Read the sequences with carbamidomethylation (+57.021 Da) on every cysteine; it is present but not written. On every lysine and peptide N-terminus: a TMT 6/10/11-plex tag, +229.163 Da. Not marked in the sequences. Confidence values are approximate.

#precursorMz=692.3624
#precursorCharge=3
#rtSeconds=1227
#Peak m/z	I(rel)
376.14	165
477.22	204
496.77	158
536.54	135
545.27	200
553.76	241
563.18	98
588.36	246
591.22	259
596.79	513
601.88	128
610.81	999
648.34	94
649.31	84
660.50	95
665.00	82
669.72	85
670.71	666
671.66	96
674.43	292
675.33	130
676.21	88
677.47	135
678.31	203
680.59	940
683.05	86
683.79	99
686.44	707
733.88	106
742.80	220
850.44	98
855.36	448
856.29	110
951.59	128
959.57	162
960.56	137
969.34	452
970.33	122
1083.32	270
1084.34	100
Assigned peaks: y1 (376.14); y2 (477.22); y3 (591.22); y5 (855.36); y6^2 (496.77); y7^2 (553.76); b3 (563.18); b6 (969.34); b7 (1083.32); b8^2 (610.81); b10^2 (742.80); b12^2 (850.44); b10-H2O^2 (733.88); p-H2O^3 (686.44); y5 isotope (856.29); b6 isotope (970.33); b7 isotope (1084.34)
Assignment: YAVQYDNHYTNTK [high]
Modified residues: only the fixed ones; Formula: C88[13C]8H141N21[15N]2O28; Calculated mass: 2074.0525 Da; Precursor mass error: +6.2 ppm; Explained intensity: 50%; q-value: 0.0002; Protein match: tRNA-dihydrouridine(20) synthase [NAD(P)+]-like (DUS2, Q9NX74); Residues: 270-282; Taxon: Homo sapiens

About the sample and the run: This one is from Homo sapiens. Enzymatic digestion was performed using trypsin. Measured on Orbitrap Fusion Lumos (CID). Fragment m/z values are accurate only to about 0.5.